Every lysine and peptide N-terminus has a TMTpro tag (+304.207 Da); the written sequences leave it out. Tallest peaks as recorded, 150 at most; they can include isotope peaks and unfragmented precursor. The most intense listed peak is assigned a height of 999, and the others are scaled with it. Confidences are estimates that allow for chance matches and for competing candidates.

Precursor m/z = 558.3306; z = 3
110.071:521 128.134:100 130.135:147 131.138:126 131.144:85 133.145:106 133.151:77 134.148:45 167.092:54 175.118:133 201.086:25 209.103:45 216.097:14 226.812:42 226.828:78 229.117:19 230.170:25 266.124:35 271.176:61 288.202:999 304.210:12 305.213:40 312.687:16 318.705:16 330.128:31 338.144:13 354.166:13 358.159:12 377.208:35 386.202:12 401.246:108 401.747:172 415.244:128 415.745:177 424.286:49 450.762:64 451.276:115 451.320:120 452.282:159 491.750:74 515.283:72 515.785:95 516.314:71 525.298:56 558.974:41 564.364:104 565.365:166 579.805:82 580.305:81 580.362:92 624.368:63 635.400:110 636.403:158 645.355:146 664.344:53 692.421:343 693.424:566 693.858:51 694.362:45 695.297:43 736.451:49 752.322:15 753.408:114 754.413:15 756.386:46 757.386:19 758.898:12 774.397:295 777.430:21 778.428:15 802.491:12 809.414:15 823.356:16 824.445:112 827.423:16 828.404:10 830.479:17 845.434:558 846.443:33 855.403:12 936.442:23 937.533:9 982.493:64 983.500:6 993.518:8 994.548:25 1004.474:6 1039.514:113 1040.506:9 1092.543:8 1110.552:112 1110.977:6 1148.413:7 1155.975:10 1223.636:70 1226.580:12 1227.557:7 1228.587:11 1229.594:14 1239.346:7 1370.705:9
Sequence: GYVEALGVEK
How sure: strong, 90%
Mods: only the fixed ones
Theoretical neutral mass: 1671.9693 Da
Bond coverage: 8 of 9
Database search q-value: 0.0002
Organism: Bdellovibrio bacteriovorus
Measured neutral mass: 1671.970 Da
Residues the ladder does not order: G1-Y2
Peak assignments:
451.320	y1 +K
580.362	y2 +E
736.451	y4 +GV
525.298	b2 +GY
624.368	b3 +V
753.408	b4 +E
824.445	b5 +A
937.533	b6 +L
994.548	b7 +G
305.213	cleaved tag
128.134	tag reporter
130.135	tag reporter
131.138	tag reporter
131.144	tag reporter
133.145	tag reporter
133.151	tag reporter
134.148	tag reporter
754.413	b4 13C
Probable co-eluting peptide: FLAGHAEELDLR/3 at m/z 558.98, with y1 175.118, y2 288.202, y4 516.314, b2 565.365, b3 636.403, y5 645.355, b4 693.424, y6 774.397, b5 830.479, y7 845.434, y8 982.493, y9 1039.514, y10 1110.552, y11 1223.636

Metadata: The sample derives from Bdellovibrio bacteriovorus HD100. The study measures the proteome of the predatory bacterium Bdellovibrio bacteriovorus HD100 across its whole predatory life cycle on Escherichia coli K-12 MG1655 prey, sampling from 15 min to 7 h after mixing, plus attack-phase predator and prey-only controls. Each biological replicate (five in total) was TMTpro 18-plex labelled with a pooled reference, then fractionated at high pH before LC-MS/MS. Conditions of this sample: strain: HD100 and K-12 MG1655; material: cell pellet; genotype: wild type; medium: Ca/HEPES buffer. Proteolytic enzyme: trypsin. Instrument for these spectra: Orbitrap Fusion Lumos.